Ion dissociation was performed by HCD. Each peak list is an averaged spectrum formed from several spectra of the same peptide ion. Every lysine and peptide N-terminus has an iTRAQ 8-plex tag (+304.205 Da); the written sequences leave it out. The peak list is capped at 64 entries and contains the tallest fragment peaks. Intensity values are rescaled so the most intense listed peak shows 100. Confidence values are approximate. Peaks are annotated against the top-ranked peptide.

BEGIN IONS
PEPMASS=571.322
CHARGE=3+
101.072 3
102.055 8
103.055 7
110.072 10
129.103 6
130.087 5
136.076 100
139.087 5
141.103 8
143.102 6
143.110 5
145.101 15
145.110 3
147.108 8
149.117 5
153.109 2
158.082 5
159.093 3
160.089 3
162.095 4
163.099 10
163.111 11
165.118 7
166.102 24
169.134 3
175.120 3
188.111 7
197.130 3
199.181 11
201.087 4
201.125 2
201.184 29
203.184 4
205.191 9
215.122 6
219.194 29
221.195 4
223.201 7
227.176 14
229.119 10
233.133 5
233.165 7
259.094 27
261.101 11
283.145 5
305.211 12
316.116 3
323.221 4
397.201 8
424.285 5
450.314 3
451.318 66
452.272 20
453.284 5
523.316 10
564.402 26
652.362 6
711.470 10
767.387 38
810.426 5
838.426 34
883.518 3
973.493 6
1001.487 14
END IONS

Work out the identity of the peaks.
451.318 y1, 564.402 y2, 711.470 y3, 523.316 b2, 652.362 b3, 767.387 b4, 838.426 b5, 1001.487 b6, 424.285 a1, 810.426 a5, 973.493 a6, 201.087 internal AE, 316.116 internal AEN[Deamidated], 102.055 imm E, 136.076 imm Y, 305.211 intact tag

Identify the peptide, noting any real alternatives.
{"FAEN[Deamidated]AYFIK": "almost certain"}

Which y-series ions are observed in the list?
y1, y2 and y3.

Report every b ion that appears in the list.
b2, b3, b4, b5 and b6.